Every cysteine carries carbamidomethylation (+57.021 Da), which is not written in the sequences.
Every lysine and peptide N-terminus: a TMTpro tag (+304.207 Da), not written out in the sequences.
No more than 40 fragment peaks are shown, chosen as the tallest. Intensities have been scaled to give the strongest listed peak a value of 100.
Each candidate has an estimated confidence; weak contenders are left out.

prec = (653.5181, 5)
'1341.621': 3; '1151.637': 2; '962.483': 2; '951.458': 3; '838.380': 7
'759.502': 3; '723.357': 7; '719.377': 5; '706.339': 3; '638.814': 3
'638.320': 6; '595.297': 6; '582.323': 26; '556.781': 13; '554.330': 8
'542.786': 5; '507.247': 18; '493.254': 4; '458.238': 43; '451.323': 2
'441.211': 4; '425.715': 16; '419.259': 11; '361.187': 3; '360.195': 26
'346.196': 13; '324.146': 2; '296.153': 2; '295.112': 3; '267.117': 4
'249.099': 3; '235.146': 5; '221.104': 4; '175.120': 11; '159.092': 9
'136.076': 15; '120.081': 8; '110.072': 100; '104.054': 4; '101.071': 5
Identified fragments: 101.071 -> imm. Q, 104.054 -> imm. M, 110.072 -> imm. H, 120.081 -> imm. F, 136.076 -> imm. Y, 159.092 -> imm. W, 175.120 -> y1, 267.117 -> internal MY-CO, 295.112 -> internal MY, 296.153 -> internal HW-CO, 324.146 -> internal HW, 360.195 -> b3²⁺, 361.187 -> y3, 419.259 -> b1, 425.715 -> b4²⁺, 441.211 -> y4-NH3, 458.238 -> y4, 507.247 -> b5²⁺, 554.330 -> a2, 556.781 -> b6²⁺, 582.323 -> b2, 595.297 -> y5, 638.320 -> b7²⁺, 719.377 -> b3, 723.357 -> y6, 838.380 -> y7, 1341.621 -> y11
ID: NYHMYVYPVHWQFNELDQHPADR
Posterior probability: 99%
PTMs: only the fixed ones; Elemental formula: C144[13C]7H208N38[15N]2O40S; Calculated mass: 3262.5368 Da; Matched intensity: 87%; Cleavages seen: 14 of 22; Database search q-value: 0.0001; Protein: SPARC-like protein 1 (Sparcl1, P70663); Protein positions: 570-592; Species: Mus musculus; Precursor neutral mass: 3262.554 Da; Order taken from the database: P8-Q12, F13-L16, A21-D22

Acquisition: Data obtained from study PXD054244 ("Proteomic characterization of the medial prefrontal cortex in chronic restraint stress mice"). The sample was obtained from Mus musculus. Sample details: material: medial prefrontal cortex. Proteolysis was carried out with trypsin. The spectra were recorded on Orbitrap Fusion Lumos.